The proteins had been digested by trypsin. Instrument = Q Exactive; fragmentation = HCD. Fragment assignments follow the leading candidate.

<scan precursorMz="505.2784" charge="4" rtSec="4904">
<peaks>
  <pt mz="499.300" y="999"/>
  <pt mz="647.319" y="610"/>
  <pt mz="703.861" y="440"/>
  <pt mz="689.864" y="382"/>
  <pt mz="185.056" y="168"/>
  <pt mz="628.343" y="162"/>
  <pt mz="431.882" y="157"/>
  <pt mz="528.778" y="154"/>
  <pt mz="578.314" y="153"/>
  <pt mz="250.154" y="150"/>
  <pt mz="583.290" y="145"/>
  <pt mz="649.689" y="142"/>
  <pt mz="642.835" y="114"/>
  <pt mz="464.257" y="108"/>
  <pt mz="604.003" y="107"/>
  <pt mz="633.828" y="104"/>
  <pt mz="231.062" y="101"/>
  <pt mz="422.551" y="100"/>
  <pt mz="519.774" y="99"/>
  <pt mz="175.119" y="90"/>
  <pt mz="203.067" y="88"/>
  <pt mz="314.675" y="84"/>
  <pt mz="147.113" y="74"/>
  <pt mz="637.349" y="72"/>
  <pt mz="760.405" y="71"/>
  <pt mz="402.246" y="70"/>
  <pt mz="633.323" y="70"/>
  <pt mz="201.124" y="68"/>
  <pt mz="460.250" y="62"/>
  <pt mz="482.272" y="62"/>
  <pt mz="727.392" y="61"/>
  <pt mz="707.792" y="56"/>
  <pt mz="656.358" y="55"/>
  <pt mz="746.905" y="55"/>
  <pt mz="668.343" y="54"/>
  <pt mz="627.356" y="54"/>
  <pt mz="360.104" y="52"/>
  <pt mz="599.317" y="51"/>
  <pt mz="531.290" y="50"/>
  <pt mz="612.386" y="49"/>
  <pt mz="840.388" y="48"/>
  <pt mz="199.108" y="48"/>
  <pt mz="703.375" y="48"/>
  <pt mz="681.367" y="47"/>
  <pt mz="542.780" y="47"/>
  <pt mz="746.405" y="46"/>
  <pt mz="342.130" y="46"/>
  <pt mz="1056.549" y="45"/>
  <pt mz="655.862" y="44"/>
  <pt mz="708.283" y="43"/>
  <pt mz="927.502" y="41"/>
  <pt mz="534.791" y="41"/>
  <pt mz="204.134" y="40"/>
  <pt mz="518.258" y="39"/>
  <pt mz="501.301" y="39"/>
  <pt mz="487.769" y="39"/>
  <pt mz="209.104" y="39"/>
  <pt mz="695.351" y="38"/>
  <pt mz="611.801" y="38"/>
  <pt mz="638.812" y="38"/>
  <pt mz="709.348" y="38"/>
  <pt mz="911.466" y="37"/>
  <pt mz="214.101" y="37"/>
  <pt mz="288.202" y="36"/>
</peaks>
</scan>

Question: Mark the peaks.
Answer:
175.119 y1
288.202 y2
402.246 y3
499.300 y4
250.154 y4 2+
612.386 y5
627.356 y10 2+
727.392 y12 2+
604.003 y15 3+
649.689 y16 3+
209.104 b2
583.290 b10 2+
647.319 b11 2+
431.882 b11 3+
703.861 b12 2+
760.405 b13 2+
482.272 y4-NH3
638.812 b11-NH3 2+
695.351 b12-NH3 2+
201.124 internal LS

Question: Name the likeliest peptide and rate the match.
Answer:
- AHRLSAEERDQLLPNLR (confidence 99%)

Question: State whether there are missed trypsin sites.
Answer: missed=2; after R3 and R9.